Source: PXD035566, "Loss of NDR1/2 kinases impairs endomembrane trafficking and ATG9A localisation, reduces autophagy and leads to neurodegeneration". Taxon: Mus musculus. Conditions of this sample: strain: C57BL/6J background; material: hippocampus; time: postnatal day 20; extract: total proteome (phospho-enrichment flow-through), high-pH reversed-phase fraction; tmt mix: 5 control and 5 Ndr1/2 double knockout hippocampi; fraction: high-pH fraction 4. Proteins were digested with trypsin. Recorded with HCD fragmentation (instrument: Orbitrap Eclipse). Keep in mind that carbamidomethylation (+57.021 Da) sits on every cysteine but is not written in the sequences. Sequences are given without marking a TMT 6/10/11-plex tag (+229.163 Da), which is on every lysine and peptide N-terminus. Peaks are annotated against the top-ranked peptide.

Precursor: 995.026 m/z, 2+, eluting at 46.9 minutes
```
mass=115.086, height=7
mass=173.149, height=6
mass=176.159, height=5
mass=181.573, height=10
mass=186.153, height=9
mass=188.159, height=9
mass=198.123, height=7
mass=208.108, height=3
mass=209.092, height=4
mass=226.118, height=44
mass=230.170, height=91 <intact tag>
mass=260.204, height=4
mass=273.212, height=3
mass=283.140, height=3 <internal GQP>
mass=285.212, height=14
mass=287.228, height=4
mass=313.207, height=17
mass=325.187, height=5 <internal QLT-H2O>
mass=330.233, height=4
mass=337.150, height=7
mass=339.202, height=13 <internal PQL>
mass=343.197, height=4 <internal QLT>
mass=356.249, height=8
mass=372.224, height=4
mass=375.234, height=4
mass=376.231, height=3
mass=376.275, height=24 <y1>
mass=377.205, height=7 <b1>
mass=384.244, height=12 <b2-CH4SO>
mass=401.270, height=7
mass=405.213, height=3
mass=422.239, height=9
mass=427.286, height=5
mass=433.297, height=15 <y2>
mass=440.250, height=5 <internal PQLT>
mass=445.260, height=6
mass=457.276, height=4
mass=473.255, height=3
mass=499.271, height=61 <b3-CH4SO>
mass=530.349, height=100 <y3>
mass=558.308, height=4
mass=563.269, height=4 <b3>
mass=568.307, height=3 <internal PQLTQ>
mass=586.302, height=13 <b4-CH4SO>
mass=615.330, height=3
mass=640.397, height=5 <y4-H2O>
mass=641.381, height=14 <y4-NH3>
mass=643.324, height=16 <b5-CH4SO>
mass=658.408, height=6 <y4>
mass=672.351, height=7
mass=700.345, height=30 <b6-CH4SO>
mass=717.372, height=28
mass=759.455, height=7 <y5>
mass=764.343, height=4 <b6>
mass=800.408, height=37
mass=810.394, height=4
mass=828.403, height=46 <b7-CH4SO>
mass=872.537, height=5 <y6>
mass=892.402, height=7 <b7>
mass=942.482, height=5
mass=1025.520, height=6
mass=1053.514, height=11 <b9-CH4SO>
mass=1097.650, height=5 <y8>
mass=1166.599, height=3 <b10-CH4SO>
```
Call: M[Oxidation]ADSGGQPQLTQPGK, probability 99%
Modified residues: oxidation on M1
Elemental formula: C78[13C]8H143N21[15N]2O28S
Calculated mass: 1988.0403 Da
Explained intensity: 63%
Cleavages seen: 10 of 14
Source protein: Protein NDRG2 (Ndrg2, Q9QYG0)
Residues: 288-302
Order not fixed by the main ion series: A2-D3, S4-G6, P8-Q9